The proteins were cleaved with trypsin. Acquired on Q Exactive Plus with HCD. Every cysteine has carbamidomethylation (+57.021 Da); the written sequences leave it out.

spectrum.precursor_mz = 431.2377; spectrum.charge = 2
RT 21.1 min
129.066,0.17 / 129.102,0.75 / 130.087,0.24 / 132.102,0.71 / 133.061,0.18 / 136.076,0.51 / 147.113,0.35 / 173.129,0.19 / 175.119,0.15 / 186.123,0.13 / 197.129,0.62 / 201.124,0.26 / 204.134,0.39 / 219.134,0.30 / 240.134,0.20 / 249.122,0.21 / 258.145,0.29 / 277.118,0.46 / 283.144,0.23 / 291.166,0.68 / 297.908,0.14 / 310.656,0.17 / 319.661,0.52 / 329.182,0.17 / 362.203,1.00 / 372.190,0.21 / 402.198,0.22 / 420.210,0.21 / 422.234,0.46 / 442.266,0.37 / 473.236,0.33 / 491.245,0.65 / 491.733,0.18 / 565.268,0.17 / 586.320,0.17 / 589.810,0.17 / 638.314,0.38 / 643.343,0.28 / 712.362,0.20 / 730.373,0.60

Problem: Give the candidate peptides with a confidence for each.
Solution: KEAIGSGSL
ID confidence: secure, 99%

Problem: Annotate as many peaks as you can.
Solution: 132.102 = y1, 201.124 = y2-H2O, 219.134 = y2, 240.134 = b2-H2O, 258.145 = b2, 329.182 = b3, 402.198 = y5-H2O, 420.210 = y5, 422.234 = precursor-H2O²⁺, 442.266 = b4, 586.320 = b6, 643.343 = b7, 712.362 = b8-H2O, 730.373 = b8

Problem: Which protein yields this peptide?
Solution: Uncharacterized protein (DDB_G0273079, Q556W6), residues 116 to 124.

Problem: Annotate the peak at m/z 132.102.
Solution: The ion at m/z 132.102 is y1, corresponding to the last residue (L), charge 1+.